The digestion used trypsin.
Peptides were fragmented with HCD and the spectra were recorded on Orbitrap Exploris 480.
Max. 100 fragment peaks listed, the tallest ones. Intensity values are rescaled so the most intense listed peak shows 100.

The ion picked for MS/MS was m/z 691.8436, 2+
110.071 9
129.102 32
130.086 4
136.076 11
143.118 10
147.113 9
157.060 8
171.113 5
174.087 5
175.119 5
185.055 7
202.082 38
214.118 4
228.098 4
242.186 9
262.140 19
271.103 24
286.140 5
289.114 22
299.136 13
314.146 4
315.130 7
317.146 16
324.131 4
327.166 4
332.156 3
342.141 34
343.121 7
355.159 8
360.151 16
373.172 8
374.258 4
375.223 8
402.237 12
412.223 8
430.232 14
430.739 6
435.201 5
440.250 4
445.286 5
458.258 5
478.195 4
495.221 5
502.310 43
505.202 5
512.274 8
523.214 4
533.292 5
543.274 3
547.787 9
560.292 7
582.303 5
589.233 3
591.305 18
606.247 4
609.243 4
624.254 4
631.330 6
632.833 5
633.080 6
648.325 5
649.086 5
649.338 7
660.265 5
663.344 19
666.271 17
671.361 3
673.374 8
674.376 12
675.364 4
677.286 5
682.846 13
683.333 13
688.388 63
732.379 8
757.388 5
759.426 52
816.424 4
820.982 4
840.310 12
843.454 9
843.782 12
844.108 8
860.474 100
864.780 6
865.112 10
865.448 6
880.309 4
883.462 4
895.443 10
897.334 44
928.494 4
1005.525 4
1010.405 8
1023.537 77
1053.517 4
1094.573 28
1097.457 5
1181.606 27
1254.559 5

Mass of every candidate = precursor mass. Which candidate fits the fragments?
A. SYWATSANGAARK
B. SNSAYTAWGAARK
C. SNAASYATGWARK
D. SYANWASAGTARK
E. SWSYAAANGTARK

The peptide is SNSAYTAWGAARK (B). Matched b and y fragment ions: 5 for A, 18 for B, 6 for C, 3 for D and 3 for E.

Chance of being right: 99%
Peak assignments: y8+ = 860.47, y9+ = 1023.54, y6+ = 688.39, y7+ = 759.43, y5+ = 502.31, b2+ = 202.08, b4-H2O+ = 342.14, y1-H2O+ = 129.10, y10+ = 1094.57, y11+ = 1181.61, b3-H2O+ = 271.10, b3+ = 289.11, y11++ = 591.31, b4+ = 360.15, p-NH3++ = 683.33, imm(Y) = 136.08, y1+ = 147.11, y10++ = 547.79, y8-NH3+ = 843.45, y9++ = 512.27, b4-NH3+ = 343.12, b2-NH3+ = 185.06, y8++ = 430.74, y4+ = 445.29, y12++ = 648.33, y11-H2O++ = 582.30, a2+ = 174.09, b5-H2O+ = 505.20, b7-H2O+ = 677.29, a5+ = 495.22, y9-H2O+ = 1005.53, b6-H2O+ = 606.25, b5+ = 523.21, y1-NH3+ = 130.09, a4+ = 332.16, y6-NH3+ = 671.36